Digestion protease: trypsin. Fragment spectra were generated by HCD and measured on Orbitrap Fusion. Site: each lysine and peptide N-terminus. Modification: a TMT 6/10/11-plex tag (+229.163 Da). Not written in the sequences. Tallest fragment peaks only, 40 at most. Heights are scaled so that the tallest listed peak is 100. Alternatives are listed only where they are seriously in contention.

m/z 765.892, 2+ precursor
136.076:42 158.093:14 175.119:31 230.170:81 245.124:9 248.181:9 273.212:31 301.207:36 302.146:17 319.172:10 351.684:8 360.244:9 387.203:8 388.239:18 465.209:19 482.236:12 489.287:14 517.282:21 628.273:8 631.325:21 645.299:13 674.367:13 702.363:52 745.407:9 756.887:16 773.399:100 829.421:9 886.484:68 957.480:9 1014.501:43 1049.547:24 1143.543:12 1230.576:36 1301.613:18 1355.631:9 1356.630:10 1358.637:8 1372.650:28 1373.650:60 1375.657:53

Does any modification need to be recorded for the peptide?
No.

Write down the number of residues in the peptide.
13 residues long.

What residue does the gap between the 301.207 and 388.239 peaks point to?
The separation is 87.032, consistent with serine (S) at residue mass 87.032.

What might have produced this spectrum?
ASEGGAALYYGSR - almost certain

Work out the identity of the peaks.
136.076,imm(Y)
158.093,y1-NH3
175.119,y1
230.170,tag ion
245.124,y2-NH3
273.212,a1
301.207,b1
302.146,y3-NH3
319.172,y3
360.244,a2
388.239,b2
465.209,y4-NH3
482.236,y4
489.287,a3
517.282,b3
628.273,y5-NH3
631.325,b5
645.299,y5
674.367,a6
702.363,b6
745.407,a7
756.887,prec-H2O^2
773.399,b7
829.421,y7
886.484,b8
957.480,y9
1014.501,y10
1049.547,b9
1143.543,y11
1230.576,y12

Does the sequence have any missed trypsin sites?
None were missed.

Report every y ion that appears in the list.
y1, y3, y4, y5, y7, y9, y10, y11 and y12.

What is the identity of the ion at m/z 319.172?
The annotation at m/z 319.172 is y3, which stands for the last 3 residues (GSR), charge 1+.

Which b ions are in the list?
b1, b2, b3, b5, b6, b7, b8 and b9.